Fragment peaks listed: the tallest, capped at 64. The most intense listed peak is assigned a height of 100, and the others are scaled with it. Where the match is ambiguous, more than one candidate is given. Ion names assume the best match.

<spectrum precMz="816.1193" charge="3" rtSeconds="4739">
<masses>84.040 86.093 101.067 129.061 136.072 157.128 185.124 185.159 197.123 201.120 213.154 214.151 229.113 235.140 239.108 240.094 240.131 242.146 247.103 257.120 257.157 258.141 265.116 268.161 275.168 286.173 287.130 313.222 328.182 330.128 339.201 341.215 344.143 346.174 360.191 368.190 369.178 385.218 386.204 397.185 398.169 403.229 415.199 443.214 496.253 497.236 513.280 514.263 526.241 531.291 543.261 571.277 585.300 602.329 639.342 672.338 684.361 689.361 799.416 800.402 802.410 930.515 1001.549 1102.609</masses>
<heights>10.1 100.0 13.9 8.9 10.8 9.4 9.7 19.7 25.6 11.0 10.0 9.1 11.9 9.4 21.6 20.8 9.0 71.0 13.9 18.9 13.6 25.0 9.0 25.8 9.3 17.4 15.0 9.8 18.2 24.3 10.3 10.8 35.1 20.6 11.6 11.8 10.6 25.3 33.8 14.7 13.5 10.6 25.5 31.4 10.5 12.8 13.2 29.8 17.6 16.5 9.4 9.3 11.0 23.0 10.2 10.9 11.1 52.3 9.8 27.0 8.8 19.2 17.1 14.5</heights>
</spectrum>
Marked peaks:
- 242.146: b3
- 689.361: y6
- 344.143: internal DDI
- 386.204: y3-NH3
- 443.214: internal LVDD
- 514.263: y4-NH3
- 800.402: y7-NH3
- 415.199: internal QSAQ
- 385.218: y3-H2O
- 258.141: y2-NH3
- 330.128: internal VDD
- 602.329: y5
- 930.515: y8
- 328.182: internal LVD
- 286.173: internal TIA
- 1001.549: y9
- 531.291: y4
- 1102.609: y10
- 257.157: y2-H2O
- 513.280: y4-H2O
- 684.361: b7
- 585.300: y5-NH3
- 672.338: y6-NH3
- 341.215: b4
- 403.229: y3
- 313.222: a4
- 799.416: y7-H2O
- 543.261: y10-NH3++
- 571.277: b6
- 275.168: y2
- 214.151: a3
- 129.061: b2
Peptide call: GALVDDIVYTIALTAIQSAQQQK
How sure: near certain
Modifications: none | Theoretical neutral mass: 2445.3115 Da | Precursor neutral mass: 2445.336 Da | Residues the ladder does not order: G1-A2, V8-L13, I16-Q17, Q22-K23

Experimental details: Enzyme used for proteolysis: trypsin.